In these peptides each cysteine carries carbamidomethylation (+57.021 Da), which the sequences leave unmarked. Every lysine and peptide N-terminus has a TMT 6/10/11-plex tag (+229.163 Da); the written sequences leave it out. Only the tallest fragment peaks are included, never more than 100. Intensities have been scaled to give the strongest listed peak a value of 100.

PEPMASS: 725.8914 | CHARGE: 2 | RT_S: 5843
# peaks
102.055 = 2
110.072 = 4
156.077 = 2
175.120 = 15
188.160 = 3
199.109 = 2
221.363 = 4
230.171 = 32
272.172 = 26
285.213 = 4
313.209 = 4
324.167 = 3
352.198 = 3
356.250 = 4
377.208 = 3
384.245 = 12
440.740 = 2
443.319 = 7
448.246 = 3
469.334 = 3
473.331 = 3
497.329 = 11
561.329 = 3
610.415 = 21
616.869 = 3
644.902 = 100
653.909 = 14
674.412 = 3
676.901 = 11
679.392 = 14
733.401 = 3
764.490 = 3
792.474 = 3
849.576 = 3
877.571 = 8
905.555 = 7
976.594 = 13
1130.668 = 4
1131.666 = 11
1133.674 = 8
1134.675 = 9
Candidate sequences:
  M[+15.9949]AILPGLAS[+79.9663]PR, probability 99%
Mods: oxidation on M1 and phosphorylation on S9 | Molecular formula: C58[13C]4H109N15[15N]O19PS | Theoretical neutral mass: 1449.7618 Da | Protein: N-acetylaspartylglutamate synthase A (Rimkla, Q6PFX8) | Organism: Mus musculus
Marked peaks: y1 +R 175.120, y2 +P 272.172, b1 +M[+15.9949] 377.208, b2 +A 448.246, b3 +I 561.329, b4 +L 674.412, y7-H3PO4 679.392, y8-H3PO4 792.474, y9-H3PO4 905.555, y10-H3PO4 976.594, b2-CH4SO 384.245, b3-CH4SO 497.329, b4-CH4SO 610.415, b6-CH4SO 764.490, b7-CH4SO 877.571, prec-H3PO4 2+ 676.901, cleaved tag 230.171

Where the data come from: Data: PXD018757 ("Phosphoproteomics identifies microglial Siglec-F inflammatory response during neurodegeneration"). The sample was prepared from Mus musculus. Sample conditions: method: TMT labelled, phosphopeptide enrichment, LC-MS/MS. Protease used: trypsin. Peptides were fragmented with HCD.